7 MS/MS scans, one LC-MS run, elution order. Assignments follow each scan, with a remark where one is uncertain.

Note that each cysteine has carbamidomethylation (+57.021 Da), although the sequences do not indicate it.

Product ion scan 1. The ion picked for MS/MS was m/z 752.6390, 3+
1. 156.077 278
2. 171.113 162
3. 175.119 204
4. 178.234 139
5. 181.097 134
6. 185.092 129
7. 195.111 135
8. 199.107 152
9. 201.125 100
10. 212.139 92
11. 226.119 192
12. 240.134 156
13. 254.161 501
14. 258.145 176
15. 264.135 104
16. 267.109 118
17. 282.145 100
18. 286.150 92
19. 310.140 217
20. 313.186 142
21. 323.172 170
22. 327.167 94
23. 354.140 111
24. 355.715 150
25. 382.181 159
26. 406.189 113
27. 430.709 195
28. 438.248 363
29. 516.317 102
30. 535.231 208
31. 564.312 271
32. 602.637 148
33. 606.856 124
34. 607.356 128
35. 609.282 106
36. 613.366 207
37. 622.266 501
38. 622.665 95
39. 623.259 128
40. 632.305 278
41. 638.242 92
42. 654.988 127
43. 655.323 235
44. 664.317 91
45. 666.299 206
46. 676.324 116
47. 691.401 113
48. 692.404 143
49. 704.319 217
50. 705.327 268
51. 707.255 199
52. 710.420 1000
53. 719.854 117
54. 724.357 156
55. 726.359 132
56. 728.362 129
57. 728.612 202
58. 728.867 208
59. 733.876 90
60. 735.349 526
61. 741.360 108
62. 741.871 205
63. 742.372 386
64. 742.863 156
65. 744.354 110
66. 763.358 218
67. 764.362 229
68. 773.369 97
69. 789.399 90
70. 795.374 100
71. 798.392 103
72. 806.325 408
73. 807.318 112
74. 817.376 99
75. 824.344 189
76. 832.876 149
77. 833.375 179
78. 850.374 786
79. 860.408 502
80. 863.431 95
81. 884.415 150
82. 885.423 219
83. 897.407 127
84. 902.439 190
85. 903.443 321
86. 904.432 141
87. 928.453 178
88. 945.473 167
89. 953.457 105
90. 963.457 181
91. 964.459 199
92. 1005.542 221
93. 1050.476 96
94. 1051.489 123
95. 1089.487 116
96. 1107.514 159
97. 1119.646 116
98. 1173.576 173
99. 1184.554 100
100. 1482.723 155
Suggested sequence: RES[Phospho]QGSVSS[Phospho]AGSLDLSEACR
Probability: 45%
Other contenders: RES[Phospho]QGSVS[Phospho]SAGSLDLSEACR (35%); RES[Phospho]QGS[Phospho]VSSAGSLDLSEACR (15%)
Peak identities (top candidate): 175.119 -> y1+, 240.134 -> int GSL-H2O, 258.145 -> int GSL, 286.150 -> b2+, 406.189 -> y3+, 535.231 -> y4+, 622.266 -> y5+, 638.242 -> b5+, 707.255 -> b6-H2O+, 726.359 -> b7-H3PO4+, 735.349 -> y6+, 806.325 -> b7-H2O+, 807.318 -> b7-NH3+, 824.344 -> b7+, 850.374 -> y7+, 963.457 -> y8+, 964.459 -> y8+ 13C, 1050.476 -> y9+, 1051.489 -> y9+ 13C, 1089.487 -> y10-H2O+, 1107.514 -> y10+

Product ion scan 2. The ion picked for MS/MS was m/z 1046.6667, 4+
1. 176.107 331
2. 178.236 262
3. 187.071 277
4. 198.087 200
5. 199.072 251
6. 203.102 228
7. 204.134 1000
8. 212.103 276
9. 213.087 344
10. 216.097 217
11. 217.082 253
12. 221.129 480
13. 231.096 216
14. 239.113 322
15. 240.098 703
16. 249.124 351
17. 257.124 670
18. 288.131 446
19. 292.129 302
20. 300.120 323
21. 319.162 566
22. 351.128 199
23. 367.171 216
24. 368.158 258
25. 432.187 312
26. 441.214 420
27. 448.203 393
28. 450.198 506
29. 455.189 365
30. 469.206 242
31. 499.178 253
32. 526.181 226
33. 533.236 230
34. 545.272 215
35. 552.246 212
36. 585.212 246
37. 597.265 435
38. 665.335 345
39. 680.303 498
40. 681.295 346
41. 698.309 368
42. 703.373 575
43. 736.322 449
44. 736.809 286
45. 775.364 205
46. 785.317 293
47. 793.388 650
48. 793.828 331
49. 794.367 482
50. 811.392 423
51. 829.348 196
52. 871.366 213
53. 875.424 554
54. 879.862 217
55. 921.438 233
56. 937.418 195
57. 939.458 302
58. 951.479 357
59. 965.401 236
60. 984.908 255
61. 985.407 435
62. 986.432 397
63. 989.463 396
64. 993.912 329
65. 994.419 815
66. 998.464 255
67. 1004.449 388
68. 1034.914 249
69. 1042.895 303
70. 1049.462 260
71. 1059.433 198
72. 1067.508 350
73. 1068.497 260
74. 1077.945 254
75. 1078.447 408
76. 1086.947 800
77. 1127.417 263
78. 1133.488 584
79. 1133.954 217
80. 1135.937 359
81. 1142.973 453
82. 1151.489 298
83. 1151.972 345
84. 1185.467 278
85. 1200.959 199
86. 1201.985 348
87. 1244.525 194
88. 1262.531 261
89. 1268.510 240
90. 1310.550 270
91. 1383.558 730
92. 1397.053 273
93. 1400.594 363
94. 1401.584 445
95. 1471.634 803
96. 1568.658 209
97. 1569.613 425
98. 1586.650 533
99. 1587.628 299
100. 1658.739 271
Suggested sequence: FTGYQTIQQQSSSETEGEGGNTADAS[Phospho]S[Phospho]EEEGDRVEDGK
Probability: 50%
Other contenders: FTGYQTIQQQSSSETEGEGGNT[Phospho]ADAS[Phospho]SEEEGDRVEDGK (20%); FTGYQTIQQQSSSETEGEGGNT[Phospho]ADASS[Phospho]EEEGDRVEDGK (10%); something else (20%)
Peak identities (top candidate): 204.134 -> y2+, 221.129 -> a2+, 249.124 -> b2+, 288.131 -> b3-H2O+, 319.162 -> y3+, 441.214 -> a4+, 448.203 -> y4+, 450.198 -> int TGYQ, 469.206 -> b4+, 597.265 -> b5+, 680.303 -> b6-H2O+, 681.295 -> b6-NH3+, 698.309 -> b6+, 703.373 -> y6+, 785.317 -> y14-H3PO4++, 793.388 -> b7-H2O+, 794.367 -> b7-NH3+, 811.392 -> b7+, 875.424 -> y8+, 921.438 -> b8-H2O+, 939.458 -> b8+, 1004.449 -> y9+, 1042.895 -> y20-H3PO4++, 1067.508 -> b9+, 1133.488 -> y10+, 1135.937 -> y22-H3PO4++, 1244.525 -> y11-H2O+, 1262.531 -> y11+, 1568.658 -> b14-NH3+, 1569.613 -> y14-H3PO4+

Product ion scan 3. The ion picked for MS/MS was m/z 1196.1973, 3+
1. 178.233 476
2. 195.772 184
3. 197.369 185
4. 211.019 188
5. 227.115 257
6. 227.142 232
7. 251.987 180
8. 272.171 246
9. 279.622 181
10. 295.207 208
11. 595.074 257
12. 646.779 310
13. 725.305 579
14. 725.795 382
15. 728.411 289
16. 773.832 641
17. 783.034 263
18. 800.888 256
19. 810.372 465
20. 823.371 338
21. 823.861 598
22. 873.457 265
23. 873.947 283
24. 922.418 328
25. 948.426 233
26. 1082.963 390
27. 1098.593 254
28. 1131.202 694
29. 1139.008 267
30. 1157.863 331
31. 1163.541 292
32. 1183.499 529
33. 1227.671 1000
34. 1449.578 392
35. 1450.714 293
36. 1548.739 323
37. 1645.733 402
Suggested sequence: SRPPEQDGSGGDHEPVPS[Phospho]EPGS[Phospho]PTTTVAATAAAPR
Probability: 85%
Other contenders: something else (15%)
PTMs: phosphorylation on S18 and phosphorylation on S22
Intensity explained: 47%
Peak identities: 227.115 -> b2-NH3+, 272.171 -> y2+, 725.305 -> b14++, 728.411 -> y8+, 773.832 -> b15++, 810.372 -> b7+, 823.371 -> b16++, 922.418 -> y19-H3PO4++, 1163.541 -> precursor-H3PO4+++, 1183.499 -> b12+, 1227.671 -> y13+, 1449.578 -> b14+, 1548.739 -> y16+, 1645.733 -> b16+

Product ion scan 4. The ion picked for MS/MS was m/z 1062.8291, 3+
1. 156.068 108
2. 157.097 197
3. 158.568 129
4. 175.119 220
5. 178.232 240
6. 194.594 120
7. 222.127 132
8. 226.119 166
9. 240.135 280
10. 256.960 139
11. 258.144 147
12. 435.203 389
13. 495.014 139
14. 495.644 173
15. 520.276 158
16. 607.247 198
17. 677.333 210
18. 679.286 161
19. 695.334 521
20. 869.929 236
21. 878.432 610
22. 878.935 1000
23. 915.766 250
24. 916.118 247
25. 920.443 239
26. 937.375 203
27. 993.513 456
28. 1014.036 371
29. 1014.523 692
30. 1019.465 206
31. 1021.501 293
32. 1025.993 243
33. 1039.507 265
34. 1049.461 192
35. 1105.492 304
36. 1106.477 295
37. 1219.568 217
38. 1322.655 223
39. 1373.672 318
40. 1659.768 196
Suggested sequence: EKSPPDQSAVPNT[Phospho]PPSTPVKLEEAGDGCAK
Probability: 50%
Other contenders: something else (50%)
Peak identities: 240.135 -> b2-H2O+, 258.144 -> b2+, 435.203 -> y4+, 607.247 -> y6+, 869.929 -> y17-NH3++, 878.432 -> y17++, 878.935 -> y17++ 13C, 1021.501 -> b10-H2O+, 1039.507 -> b10+, 1049.461 -> y10+, 1373.672 -> y13+

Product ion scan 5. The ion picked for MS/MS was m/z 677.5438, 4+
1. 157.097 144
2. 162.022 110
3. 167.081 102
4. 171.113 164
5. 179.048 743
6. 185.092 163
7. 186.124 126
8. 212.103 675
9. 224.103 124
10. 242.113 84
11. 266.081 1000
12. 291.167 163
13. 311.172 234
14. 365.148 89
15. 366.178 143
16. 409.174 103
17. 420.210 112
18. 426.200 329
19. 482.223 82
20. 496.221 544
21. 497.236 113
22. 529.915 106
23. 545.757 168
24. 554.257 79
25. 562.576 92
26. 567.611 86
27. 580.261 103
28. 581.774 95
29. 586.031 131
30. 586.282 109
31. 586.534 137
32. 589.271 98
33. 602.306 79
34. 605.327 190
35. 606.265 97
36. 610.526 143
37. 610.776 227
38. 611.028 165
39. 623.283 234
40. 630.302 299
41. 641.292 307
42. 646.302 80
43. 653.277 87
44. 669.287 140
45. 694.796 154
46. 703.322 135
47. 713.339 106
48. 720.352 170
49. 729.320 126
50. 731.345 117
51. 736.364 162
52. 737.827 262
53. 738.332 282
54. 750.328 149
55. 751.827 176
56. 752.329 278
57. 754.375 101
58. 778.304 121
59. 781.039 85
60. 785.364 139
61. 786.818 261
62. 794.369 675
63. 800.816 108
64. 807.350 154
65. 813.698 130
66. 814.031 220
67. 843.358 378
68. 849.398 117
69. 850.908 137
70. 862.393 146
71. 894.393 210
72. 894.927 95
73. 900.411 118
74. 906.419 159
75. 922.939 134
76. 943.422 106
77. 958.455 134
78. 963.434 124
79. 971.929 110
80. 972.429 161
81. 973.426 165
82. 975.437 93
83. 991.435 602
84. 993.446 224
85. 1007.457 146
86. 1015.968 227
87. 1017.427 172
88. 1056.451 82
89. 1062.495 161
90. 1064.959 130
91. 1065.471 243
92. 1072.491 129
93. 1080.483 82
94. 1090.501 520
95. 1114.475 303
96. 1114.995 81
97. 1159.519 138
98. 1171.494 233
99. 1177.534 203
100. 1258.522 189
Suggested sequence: AVPNVDAGSIIS[Phospho]DTERS[Phospho]DDGKESGK
Probability: 50%
Other contenders: AVPNVDAGSIIS[Phospho]DT[Phospho]ERSDDGKESGK (45%)
Peak identities (top candidate): 171.113 -> b2+, 186.124 -> y2-H2O+, 291.167 -> y3+, 420.210 -> y4+, 605.327 -> y6+, 694.796 -> y12++, 703.322 -> y7-NH3+, 720.352 -> y7+, 786.818 -> y14-H3PO4++, 794.369 -> b9-NH3+, 843.358 -> y15-H3PO4++, 943.422 -> y17-H3PO4++, 971.929 -> y18-H3PO4++, 972.429 -> y18-H3PO4++ 13C, 1064.959 -> y20-H3PO4++

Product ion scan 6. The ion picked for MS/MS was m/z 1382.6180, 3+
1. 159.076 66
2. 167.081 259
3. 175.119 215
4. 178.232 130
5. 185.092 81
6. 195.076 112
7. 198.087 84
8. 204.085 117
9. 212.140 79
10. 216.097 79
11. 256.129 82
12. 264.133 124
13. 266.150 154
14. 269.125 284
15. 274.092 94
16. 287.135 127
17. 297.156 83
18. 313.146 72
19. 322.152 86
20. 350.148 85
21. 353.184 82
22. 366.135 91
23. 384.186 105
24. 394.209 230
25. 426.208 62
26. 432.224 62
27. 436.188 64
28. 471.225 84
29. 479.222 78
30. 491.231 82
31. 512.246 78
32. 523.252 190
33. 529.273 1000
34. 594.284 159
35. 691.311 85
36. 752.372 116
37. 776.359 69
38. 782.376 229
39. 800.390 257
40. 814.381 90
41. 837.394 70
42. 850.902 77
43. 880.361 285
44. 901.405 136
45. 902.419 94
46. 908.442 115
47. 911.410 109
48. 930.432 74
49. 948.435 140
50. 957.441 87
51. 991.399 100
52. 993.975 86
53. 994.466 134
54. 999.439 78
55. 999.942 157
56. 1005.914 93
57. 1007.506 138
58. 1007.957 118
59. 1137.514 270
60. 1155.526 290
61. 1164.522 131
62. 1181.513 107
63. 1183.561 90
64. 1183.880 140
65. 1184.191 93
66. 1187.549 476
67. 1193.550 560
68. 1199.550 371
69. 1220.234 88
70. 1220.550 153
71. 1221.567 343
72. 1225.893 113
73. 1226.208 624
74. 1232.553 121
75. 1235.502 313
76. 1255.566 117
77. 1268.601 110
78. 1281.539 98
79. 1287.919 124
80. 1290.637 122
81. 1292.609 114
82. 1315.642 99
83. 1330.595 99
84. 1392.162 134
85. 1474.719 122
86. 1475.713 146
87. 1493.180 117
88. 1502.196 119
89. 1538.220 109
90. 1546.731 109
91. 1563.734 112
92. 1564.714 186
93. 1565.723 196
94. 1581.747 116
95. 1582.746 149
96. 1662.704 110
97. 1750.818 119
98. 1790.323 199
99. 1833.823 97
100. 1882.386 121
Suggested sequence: ASQPSPPAQEAGYSTLAQSYT[Phospho]PDHPSELPEEPSSPQER
Probability: 35%
Other contenders: ASQPSPPAQEAGYSTLAQSYTPDHPSELPEEPSS[Phospho]PQER (15%); ASQPSPPAQEAGYSTLAQSY[Phospho]TPDHPSELPEEPSSPQER (10%); ASQPSPPAQEAGYSTLAQS[Phospho]YTPDHPSELPEEPSSPQER (10%); something else (30%)
Peak identities (top candidate): 159.076 -> b2+, 175.119 -> y1+, 266.150 -> int PPA, 269.125 -> b3-H2O+, 287.135 -> b3+, 297.156 -> int PAQ, 322.152 -> int HPS, 350.148 -> int PDH, 353.184 -> int SPPA, 384.186 -> b4+, 394.209 -> int PPAQ, 432.224 -> y3+, 471.225 -> b5+, 512.246 -> y4-NH3+, 523.252 -> int PPAQE, 529.273 -> y4+, 594.284 -> int PPAQEA, 782.376 -> y7-H2O+, 800.390 -> y7+, 850.902 -> y15-H2O++, 911.410 -> y8-H2O+, 957.441 -> y17-NH3++, 1137.514 -> y10-H2O+, 1155.526 -> y10+, 1181.513 -> y20++, 1268.601 -> y11+, 1563.734 -> y14-H2O+, 1564.714 -> y14-NH3+, 1565.723 -> y14-NH3+ 13C, 1581.747 -> y14+, 1582.746 -> y14+ 13C, 1833.823 -> y16+

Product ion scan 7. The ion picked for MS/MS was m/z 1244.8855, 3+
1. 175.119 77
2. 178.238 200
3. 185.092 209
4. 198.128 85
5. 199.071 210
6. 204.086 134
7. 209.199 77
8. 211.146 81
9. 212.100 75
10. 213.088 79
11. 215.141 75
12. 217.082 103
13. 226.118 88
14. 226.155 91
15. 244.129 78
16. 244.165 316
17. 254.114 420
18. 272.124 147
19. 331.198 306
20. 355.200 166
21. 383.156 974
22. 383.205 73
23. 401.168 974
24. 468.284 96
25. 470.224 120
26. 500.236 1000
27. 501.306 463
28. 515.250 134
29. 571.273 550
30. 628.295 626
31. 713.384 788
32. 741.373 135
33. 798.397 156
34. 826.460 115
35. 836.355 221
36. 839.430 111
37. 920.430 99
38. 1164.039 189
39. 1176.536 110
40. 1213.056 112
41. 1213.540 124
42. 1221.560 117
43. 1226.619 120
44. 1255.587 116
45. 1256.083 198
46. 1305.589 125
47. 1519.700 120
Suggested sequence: [Acetyl]-AASEVAGLGAGT[Phospho]PSPSESSALCASKSDES[Phospho]LPDGLSPK
Probability: 15%
Other contenders: [Acetyl]-AASEVAGLGAGTPS[Phospho]PSESSALCASKSDES[Phospho]LPDGLSPK (10%); [Acetyl]-AASEVAGLGAGT[Phospho]PSPSESSALCASKS[Phospho]DESLPDGLSPK (5%); [Acetyl]-AASEVAGLGAGTPS[Phospho]PSESSALCASKS[Phospho]DESLPDGLSPK (5%); something else (65%)
Peak identities (top candidate): 185.092 -> b2+, 199.071 -> int SE-H2O, 211.146 -> int LP, 213.088 -> int PD, 217.082 -> int SE, 226.155 -> y2-H2O+, 244.129 -> a3+, 244.165 -> y2+, 254.114 -> b3-H2O+, 272.124 -> b3+, 331.198 -> y3+, 355.200 -> int GLSP, 383.156 -> b4-H2O+, 401.168 -> b4+, 470.224 -> int PDGLS, 500.236 -> b5+, 501.306 -> y5+, 571.273 -> b6+, 628.295 -> b7+, 713.384 -> y7+, 741.373 -> b8+, 798.397 -> b9+, 826.460 -> y8+

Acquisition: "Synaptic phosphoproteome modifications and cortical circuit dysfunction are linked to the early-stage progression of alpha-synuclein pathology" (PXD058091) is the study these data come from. The biological source of the sample is Mus musculus. Recorded for this sample: strain: C57; material: sensorimotor cortex homogenate; treatment: monomeric alpha-synuclein (control); time: 3 months post-injection; extract: phosphopeptide enrichment (PolyMAC). Peptides were generated by digestion with trypsin. Instrument: Orbitrap Fusion Lumos (fragmentation by HCD).